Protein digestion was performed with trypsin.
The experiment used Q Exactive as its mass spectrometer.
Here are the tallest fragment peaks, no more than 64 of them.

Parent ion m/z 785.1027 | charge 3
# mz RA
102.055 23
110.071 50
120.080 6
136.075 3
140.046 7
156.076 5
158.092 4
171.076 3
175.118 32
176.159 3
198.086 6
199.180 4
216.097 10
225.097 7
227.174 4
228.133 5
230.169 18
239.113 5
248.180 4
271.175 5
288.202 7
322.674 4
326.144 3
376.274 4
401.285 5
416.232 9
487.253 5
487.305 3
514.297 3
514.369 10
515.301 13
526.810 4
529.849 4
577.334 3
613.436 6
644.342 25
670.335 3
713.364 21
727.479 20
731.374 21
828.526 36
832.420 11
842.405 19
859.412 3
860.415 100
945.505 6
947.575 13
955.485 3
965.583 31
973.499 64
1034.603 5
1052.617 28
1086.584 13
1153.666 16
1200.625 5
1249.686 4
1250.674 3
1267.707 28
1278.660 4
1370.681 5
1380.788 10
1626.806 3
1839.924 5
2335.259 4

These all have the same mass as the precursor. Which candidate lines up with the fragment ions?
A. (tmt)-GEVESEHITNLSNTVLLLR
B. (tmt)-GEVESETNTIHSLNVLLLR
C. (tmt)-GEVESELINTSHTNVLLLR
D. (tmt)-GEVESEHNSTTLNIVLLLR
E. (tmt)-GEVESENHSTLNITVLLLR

C
Ion types: b and y; matched: 12 for A, 13 for B, 24 for C, 11 for D and 11 for E.

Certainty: confident, 99%
Matched peaks:
102.055: Imm-E
110.071: Imm-H
158.092: y(1)-NH3+
175.118: y(1)+
198.086: NT-H2O internal
199.180: LI-CO internal
216.097: NT internal
225.097: SH internal
227.174: LI internal
228.133: IN internal
230.169: intact tag
239.113: HT internal
271.175: y(2)-NH3+
288.202: y(2)+
326.144: TSH internal
401.285: y(3)+
416.232: b(2)+
487.305: a(3)+
514.369: y(4)+
515.301: b(3)+
526.810: y(9)++
577.334: y(10)++
613.436: y(5)+
644.342: b(4)+
713.364: b(5)-H2O+
727.479: y(6)+
731.374: b(5)+
828.526: y(7)+
832.420: a(6)+
842.405: b(6)-H2O+
860.415: b(6)+
945.505: a(7)+
947.575: y(8)-H2O+
955.485: b(7)-H2O+
965.583: y(8)+
973.499: b(7)+
1034.603: y(9)-H2O+
1052.617: y(9)+
1086.584: b(8)+
1153.666: y(10)+
1200.625: b(9)+
1249.686: y(11)-H2O+
1250.674: y(11)-NH3+
1267.707: y(11)+
1370.681: b(11)-H2O+
1380.788: y(12)+
1626.806: b(13)+
1839.924: b(15)+